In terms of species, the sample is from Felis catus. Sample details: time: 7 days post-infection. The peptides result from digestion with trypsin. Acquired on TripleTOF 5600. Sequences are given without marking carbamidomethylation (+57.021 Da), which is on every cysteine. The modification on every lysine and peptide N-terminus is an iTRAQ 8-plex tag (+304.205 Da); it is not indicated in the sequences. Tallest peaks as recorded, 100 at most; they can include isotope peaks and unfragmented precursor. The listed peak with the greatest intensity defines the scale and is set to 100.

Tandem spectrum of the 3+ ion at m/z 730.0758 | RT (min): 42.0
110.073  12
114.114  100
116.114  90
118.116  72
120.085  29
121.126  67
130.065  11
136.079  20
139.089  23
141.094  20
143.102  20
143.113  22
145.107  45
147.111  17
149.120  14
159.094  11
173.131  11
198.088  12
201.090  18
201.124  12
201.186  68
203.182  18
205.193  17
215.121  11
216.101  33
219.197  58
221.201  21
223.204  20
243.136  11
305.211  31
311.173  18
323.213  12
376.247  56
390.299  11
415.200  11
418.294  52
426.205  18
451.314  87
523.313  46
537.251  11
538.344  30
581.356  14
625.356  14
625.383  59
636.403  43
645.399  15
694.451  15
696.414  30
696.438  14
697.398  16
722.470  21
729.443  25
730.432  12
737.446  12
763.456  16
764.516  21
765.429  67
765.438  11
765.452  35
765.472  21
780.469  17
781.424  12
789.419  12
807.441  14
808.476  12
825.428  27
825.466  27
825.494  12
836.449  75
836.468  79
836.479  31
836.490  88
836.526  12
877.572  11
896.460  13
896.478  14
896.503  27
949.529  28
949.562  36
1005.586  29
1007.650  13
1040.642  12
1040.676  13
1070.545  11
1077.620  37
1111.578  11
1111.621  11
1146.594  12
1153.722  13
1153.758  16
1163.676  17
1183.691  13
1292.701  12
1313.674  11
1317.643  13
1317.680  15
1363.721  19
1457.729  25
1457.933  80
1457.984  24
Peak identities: y1 +K = 451.314, y2 +S = 538.344, y3 +S = 625.383, y4 +A = 696.414, y5 +E = 825.466, y6 +A = 896.503, y8 +SQ = 1111.578, b1 +A = 376.247, b2 +F = 523.313, b3 +L = 636.403, b4 +E = 765.438, b5 +A = 836.479, b6 +L = 949.562, b7 +Q = 1077.620, b9 +SQ = 1292.701, b10 +A = 1363.721, y5-18 = 807.441, a4 = 737.446, a5 = 808.476, cleaved tag = 305.211, reporter = 114.114, reporter = 116.114, reporter = 118.116
ID: AFLEALQSQAEASSK [fairly high, 90%]
Modifications: only the fixed ones
Formula: C82[13C]14H158N24[15N]2O31
Calculated monoisotopic mass: 2187.1997 Da
Mass error: +2.7 ppm
Bond coverage: 13 of 14
Protein match: Histidine kinase/HSP90-like ATPase domain-containing protein (TRAP1, A0ABI7WSF0)
Position in protein: 196-210
Taxon: Felis catus
Precursor neutral mass: 2187.206 Da
Stretches of unproven order: S8-Q9